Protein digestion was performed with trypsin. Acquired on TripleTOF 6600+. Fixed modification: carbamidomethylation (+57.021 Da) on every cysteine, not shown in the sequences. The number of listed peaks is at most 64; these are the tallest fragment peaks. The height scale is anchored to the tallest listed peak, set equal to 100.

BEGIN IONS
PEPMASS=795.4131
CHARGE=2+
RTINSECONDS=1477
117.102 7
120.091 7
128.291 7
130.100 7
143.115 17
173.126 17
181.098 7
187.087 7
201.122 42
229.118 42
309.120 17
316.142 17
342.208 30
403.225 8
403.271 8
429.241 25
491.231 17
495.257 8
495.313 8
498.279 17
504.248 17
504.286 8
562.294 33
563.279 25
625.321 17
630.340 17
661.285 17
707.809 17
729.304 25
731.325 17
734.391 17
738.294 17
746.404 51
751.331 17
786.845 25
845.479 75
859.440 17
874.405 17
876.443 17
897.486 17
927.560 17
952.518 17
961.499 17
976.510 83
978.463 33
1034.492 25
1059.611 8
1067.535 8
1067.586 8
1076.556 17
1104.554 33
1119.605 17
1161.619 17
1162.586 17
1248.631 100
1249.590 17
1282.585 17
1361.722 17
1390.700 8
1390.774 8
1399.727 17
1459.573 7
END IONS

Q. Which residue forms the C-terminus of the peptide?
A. Lysine, K.

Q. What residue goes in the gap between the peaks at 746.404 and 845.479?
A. The difference is 99.075, which corresponds to valine (V), residue mass 99.068.

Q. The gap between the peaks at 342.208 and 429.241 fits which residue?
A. Observed difference: 87.033. Matching residue: serine (S). Residue mass: 87.032.

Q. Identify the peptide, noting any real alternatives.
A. DIISGQMVAIAGTGEK
ID confidence: firm, 99%

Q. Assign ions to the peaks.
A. y13 = 1248.631 | y10 = 976.510 | y9 = 845.479 | y8 = 746.404 | a2 = 201.122 | b2 = 229.118 | y6 = 562.294 | y11 = 1104.554 | b3 = 342.208 | b4 = 429.241 | y12 = 1161.619 | y14 = 1361.722

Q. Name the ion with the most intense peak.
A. Ion y13 is the peak at m/z 1248.631: the last 13 residues (SGQMVAIAGTGEK), charge 1+.

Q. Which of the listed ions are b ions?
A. b2, b3 and b4.

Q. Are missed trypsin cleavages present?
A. No missed sites.

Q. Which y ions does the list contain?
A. y6, y8, y9, y10, y11, y12, y13 and y14.